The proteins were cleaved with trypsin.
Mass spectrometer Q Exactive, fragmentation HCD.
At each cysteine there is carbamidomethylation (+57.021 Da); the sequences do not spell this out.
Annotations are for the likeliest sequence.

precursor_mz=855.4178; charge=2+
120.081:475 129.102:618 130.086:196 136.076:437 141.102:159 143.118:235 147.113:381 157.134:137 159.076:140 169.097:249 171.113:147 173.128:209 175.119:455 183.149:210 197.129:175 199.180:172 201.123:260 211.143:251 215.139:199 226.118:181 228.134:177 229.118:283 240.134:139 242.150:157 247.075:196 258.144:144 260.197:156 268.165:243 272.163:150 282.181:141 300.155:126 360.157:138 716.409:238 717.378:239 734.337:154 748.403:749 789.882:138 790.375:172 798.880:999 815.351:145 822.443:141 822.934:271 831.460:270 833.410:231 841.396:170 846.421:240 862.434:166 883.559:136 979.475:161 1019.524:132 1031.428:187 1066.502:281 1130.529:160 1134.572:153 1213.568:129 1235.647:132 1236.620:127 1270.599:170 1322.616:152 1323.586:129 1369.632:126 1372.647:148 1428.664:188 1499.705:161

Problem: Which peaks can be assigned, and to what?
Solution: y15^2 = 798.88 | y1-H2O = 129.10 | immonium F = 120.08 | y1 = 147.11 | y9 = 1066.50 | b2 = 211.14 | prec-H2O^2 = 846.42 | a2 = 183.15 | y1-NH3 = 130.09 | y13 = 1428.66 | internal PAG = 226.12 | y15-NH3^2 = 790.38 | y11 = 1270.60 | y8 = 979.48 | y14 = 1499.71 | y2-NH3 = 258.14 | b3 = 282.18 | y15-H2O^2 = 789.88 | y10 = 1213.57

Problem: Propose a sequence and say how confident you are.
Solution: IPAGTGFSGFEEELQK 0.99

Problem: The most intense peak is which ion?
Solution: Peak m/z 798.880 -> y15^2: the last 15 residues (PAGTGFSGFEEELQK), charge 2+.

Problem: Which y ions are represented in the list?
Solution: y1, y8, y9, y10, y11, y13, y14 and y15.

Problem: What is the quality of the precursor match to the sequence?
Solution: The calculated value is m/z 855.4227, and the resulting error is -5.7 ppm.